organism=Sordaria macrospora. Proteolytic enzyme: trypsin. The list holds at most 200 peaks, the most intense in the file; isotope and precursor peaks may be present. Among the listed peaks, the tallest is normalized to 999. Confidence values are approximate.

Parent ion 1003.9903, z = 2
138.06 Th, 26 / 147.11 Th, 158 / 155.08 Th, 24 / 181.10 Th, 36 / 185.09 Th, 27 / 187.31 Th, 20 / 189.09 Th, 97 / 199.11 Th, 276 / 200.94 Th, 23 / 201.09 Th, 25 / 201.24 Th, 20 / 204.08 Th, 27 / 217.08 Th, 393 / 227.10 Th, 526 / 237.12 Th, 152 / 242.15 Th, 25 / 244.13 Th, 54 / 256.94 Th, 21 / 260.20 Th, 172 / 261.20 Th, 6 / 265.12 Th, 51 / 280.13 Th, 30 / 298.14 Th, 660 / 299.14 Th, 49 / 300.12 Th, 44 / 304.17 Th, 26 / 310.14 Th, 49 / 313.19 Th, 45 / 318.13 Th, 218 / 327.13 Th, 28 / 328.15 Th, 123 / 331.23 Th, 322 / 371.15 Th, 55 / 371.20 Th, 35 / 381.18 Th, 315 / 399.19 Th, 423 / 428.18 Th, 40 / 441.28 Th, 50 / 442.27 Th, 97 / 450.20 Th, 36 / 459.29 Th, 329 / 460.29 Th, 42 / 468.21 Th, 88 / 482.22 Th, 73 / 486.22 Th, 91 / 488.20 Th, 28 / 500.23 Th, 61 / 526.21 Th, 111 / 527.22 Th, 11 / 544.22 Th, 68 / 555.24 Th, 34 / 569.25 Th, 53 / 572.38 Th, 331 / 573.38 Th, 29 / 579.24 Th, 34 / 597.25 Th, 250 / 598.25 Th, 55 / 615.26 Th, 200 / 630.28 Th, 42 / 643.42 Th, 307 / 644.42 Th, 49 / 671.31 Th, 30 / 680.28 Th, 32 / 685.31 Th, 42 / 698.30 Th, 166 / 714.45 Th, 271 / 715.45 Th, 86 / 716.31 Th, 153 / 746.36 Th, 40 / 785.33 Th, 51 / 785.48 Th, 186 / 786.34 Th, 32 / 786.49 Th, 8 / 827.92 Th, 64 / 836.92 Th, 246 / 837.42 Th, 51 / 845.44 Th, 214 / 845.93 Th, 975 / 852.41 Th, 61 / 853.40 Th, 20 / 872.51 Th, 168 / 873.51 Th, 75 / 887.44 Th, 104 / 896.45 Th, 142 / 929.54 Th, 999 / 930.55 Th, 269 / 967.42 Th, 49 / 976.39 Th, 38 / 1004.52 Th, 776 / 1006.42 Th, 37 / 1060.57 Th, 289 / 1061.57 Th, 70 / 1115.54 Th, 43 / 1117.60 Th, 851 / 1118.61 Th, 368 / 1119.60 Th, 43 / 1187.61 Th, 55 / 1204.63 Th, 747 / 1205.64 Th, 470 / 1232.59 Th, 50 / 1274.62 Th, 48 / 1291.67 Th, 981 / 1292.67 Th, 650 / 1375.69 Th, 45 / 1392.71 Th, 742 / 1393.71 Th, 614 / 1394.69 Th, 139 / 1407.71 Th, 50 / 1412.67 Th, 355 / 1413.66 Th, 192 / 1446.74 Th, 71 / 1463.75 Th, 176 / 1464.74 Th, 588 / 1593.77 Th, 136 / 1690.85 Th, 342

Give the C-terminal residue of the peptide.
The residue is lysine (K).

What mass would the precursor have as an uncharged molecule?
That works out to 2005.966 Da: (m/z − 1.00728) × 2.

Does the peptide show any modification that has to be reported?
No, there is none to report.

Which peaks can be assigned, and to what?
147.11 [y1]; 260.20 [y2]; 331.23 [y3]; 459.29 [y4]; 572.38 [y5]; 643.42 [y6]; 714.45 [y7]; 785.48 [y8]; 872.51 [y9]; 929.54 [y10]; 1060.57 [y11]; 1117.60 [y12]; 1204.63 [y13]; 1291.67 [y14]; 1392.71 [y15]; 1463.75 [y16]; 845.44 [y18^2]; 217.08 [b2]; 318.13 [b3]; 544.22 [b5]; 615.26 [b6]; 716.31 [b7]; 441.28 [y4-18]; 442.27 [y4-17]; 1187.61 [y13-17]; 1274.62 [y14-17]; 1375.69 [y15-17]; 1446.74 [y16-17]; 836.92 [y18-17^2]; 887.44 [y19-17^2]; 300.12 [b3-18]; 526.21 [b5-18]; 597.25 [b6-18]; 698.30 [b7-18]; 785.33 [b8-18]; 189.09 [a2]; 181.10 [internal TP-18]; 199.11 [internal TP]; 201.09 [internal EA]; 227.10 [internal PE]; 242.15 [internal LQ]; 280.13 [internal PEA-18]; 298.14 [internal PEA]; 310.14 [internal ETP-18]; 313.19 [internal ALQ]; 328.15 [internal ETP]; 399.19 [internal TPEA]; 486.22 [internal PEATS]; 261.20 [y2 M+1]; 299.14 [internal PEA M+1]; 460.29 [y4 M+1]; 573.38 [y5 M+1]; 598.25 [b6-18 M+1]; 715.45 [y7 M+1]; 786.34 [b8-18 M+1]; 786.49 [y8 M+1]; 837.42 [y18-17^2 M+1]; 873.51 [y9 M+1]; 930.55 [y10 M+1]; 1061.57 [y11 M+1]; 1118.61 [y12 M+1]; 1205.64 [y13 M+1]; 1292.67 [y14 M+1]; 1393.71 [y15 M+1]

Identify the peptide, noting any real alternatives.
SETPEATSSGMGSAAALQALK
Chance of being right: 99%